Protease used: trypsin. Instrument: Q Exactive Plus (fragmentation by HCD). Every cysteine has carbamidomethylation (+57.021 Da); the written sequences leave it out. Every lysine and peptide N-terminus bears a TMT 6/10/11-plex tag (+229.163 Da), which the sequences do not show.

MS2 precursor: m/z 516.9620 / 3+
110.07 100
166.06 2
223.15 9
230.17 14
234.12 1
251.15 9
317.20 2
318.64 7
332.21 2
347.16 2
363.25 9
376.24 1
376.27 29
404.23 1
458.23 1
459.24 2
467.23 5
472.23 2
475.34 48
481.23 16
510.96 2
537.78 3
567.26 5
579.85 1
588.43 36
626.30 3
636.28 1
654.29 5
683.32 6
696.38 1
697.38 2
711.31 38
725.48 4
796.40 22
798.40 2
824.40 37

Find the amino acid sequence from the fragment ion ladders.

Charge 3+ and m/z 516.9620 put the neutral mass of the precursor at 1547.864 Da.

In the y series, reading runs from the C-terminus and begins at water plus a proton (19.018):
y1 376.27: +357.25 = K(+229.16)
y2 475.34: +99.07 = V
y3 588.43: +113.09 = L/I
y4 725.48: +137.05 = H
From the last y ion up to MH+: 823.39 = a gap, not read here

We read the b series from the N-terminus, starting from a proton (1.007):
b1 317.20: +316.19 = S with the terminal +229.16
b2 404.23: +87.03 = S
b3 567.26: +163.03 = M(+31.99)
b4 654.29: +87.03 = S
b5 711.31: +57.02 = G
b6 824.40: +113.09 = L/I

The matching peptide is SSM[Dioxidation]SGLHLVK; 1547.875 Da is its calculated mass. The mass differences alone cannot distinguish L from I.

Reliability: 90%
Fragment matches: 376.27: y1 +K; 475.34: y2 +V; 588.43: y3 +L; 725.48: y4 +H; 363.25: y4++; 317.20: b1 +S; 404.23: b2 +S; 567.26: b3 +M[Dioxidation]; 654.29: b4 +S; 711.31: b5 +G; 824.40: b6 +L; 481.23: b7++ +H; 537.78: b8++ +L; 636.28: b4-H2O; 472.23: b7-H2O++; 376.24: a2; 626.30: a4; 683.32: a5; 796.40: a6; 510.96: precursor-H2O+++; 223.15: internal LH-CO; 251.15: internal LH; 110.07: Imm-H; 230.17: tag ion